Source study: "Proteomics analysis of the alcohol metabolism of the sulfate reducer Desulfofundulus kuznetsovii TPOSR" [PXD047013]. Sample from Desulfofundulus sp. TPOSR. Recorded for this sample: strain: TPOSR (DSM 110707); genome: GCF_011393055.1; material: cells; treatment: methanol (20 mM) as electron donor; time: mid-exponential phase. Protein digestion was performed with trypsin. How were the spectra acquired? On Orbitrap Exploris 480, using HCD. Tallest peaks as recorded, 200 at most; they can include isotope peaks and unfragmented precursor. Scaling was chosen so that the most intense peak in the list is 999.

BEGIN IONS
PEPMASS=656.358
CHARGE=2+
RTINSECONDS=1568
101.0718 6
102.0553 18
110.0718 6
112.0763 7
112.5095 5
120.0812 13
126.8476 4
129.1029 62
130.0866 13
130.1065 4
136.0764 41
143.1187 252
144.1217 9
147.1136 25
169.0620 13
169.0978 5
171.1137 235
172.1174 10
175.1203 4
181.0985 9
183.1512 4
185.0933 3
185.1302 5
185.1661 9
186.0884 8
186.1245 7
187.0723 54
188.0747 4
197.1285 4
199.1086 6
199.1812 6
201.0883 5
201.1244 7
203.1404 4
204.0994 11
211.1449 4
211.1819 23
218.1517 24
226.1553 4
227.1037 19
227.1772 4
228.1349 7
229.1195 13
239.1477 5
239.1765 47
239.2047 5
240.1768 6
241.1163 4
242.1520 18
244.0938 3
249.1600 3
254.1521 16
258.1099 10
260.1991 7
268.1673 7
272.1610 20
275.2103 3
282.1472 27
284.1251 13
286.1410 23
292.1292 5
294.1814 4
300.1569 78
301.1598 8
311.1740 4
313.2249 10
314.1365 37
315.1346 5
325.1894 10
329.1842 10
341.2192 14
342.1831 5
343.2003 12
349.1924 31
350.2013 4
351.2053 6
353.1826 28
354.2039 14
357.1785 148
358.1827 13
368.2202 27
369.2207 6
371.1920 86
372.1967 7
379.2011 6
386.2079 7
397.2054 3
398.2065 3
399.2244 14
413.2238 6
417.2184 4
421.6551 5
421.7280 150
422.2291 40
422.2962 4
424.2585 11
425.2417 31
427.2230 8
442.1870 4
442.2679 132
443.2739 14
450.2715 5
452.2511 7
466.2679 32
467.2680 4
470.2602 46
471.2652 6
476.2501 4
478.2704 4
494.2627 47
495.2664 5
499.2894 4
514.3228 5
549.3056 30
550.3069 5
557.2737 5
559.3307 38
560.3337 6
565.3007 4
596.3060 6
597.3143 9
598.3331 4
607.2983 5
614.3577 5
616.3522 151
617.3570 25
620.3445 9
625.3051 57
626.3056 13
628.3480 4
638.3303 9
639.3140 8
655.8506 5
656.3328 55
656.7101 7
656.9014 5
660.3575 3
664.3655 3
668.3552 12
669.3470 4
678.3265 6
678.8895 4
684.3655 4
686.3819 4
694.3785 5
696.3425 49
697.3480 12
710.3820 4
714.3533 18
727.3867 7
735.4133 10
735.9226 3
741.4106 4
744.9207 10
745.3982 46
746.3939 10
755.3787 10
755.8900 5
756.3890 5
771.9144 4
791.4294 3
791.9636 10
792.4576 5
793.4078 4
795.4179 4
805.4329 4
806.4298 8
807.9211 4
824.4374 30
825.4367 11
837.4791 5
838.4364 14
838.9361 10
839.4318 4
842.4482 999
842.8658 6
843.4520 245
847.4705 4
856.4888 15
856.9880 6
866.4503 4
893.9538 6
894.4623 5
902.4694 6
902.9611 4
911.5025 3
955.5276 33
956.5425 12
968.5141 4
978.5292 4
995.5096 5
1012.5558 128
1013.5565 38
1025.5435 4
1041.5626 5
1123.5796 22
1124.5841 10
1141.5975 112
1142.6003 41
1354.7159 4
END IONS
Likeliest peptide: AVEGLPEGPIMAK (almost certain)
Modifications: none; Monoisotopic mass: 1310.6904 Da; Explained intensity: 75%; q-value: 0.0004; Source protein: NADH-quinone oxidoreductase subunit D (nuoD, A0A1M6KVT4); Location: 273-285
Labelled peaks:
ion	m/z
E immonium	102.0553
y1-H2O	129.1029
y1-NH3	130.0866
y1-H2O 13C	130.1065
a2	143.1187
a2 13C	144.1217
y1	147.1136
int(EG-H2O)	169.0620
b2	171.1137
b2 13C	172.1174
int(LP-CO)	183.1512
int(EG)	187.0723
int(EG) 13C	188.0747
int(PE-CO)	199.1086
y2-NH3	201.1244
int(LP)	211.1449
y2	218.1517
int(PE)	227.1037
int(VE)	229.1195
int(GLP)	268.1673
a3	272.1610
b3-H2O	282.1472
int(PEG)	284.1251
int(VEG)	286.1410
b3	300.1569
b3 13C	301.1598
a4	329.1842
y3	349.1924
b4	357.1785
b4 13C	358.1827
int(VEGL)	399.2244
int(PIMA)	413.2238
y8++	421.7280
y8++ 13C	422.2291
a5	442.2679
a5 13C	443.2739
b5-H2O	452.2511
b5	470.2602
b5 13C	471.2652
y9++	478.2704
int(PEGPI)	494.2627
int(PEGPI) 13C	495.2664
b6-H2O	549.3056
b6-H2O 13C	550.3069
y5	559.3307
y5 13C	560.3337
y6	616.3522
y6 13C	617.3570
int(PEGPIM)	625.3051
int(PEGPIM) 13C	626.3056
y7-H2O	727.3867
y7	745.3982
y8-H2O	824.4374
y8-H2O 13C	825.4367
y8	842.4482
y8 13C	843.4520
y9	955.5276
y10	1012.5558
y10 13C	1013.5565
y11-H2O	1123.5796
y11-H2O 13C	1124.5841
y11	1141.5975
y11 13C	1142.6003